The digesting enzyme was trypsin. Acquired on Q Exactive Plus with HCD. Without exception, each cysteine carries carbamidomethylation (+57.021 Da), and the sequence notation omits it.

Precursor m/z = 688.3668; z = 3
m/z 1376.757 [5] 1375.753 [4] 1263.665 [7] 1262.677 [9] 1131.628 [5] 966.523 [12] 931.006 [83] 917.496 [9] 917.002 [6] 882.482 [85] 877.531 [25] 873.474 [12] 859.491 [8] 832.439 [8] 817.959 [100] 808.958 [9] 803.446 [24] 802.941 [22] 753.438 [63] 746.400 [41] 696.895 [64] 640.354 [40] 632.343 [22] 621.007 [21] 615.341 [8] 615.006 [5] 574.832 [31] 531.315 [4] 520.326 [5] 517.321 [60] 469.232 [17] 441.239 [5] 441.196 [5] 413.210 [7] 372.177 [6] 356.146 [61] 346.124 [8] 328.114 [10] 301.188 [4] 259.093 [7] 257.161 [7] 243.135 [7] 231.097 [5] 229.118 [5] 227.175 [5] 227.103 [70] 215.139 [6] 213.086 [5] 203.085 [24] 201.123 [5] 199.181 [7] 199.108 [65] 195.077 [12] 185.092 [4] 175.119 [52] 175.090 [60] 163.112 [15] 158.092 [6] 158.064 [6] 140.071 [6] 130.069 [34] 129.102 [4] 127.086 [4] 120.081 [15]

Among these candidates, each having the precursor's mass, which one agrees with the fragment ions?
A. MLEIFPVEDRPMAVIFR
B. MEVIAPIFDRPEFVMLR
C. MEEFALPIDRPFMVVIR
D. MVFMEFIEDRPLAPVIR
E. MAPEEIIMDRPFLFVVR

MAPEEIIMDRPFLFVVR (E). Compare the matched b and y ions: 2 for A, 2 for B, 2 for C, 3 for D and 13 for E.

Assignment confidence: 99%
Matched peaks: imm F = 120.081, y1-NH3 = 158.092, a2 = 175.090, y1 = 175.119, internal PE-CO = 199.108, internal II-CO = 199.181, b2 = 203.085, internal EI-CO = 215.139, internal PE = 227.103, internal II = 227.175, internal EE-CO = 231.097, internal EI = 243.135, y2-NH3 = 257.161, internal EE = 259.093, internal PEE = 356.146, internal EEI = 372.177, internal PEEI = 469.232, y8 2+ = 517.321, y4 = 520.326, y9 2+ = 574.832, y15 3+ = 621.007, y10 2+ = 640.354, y11 2+ = 696.895, y12 2+ = 753.438, y13-H2O 2+ = 808.958, y13 2+ = 817.959, y14-H2O 2+ = 873.474, y7 = 877.531, y14 2+ = 882.482, y15 2+ = 931.006, y16 2+ = 966.523, y9-NH3 = 1131.628, y10-NH3 = 1262.677, y11-NH3 = 1375.753, y11-NH3 isotope = 1376.757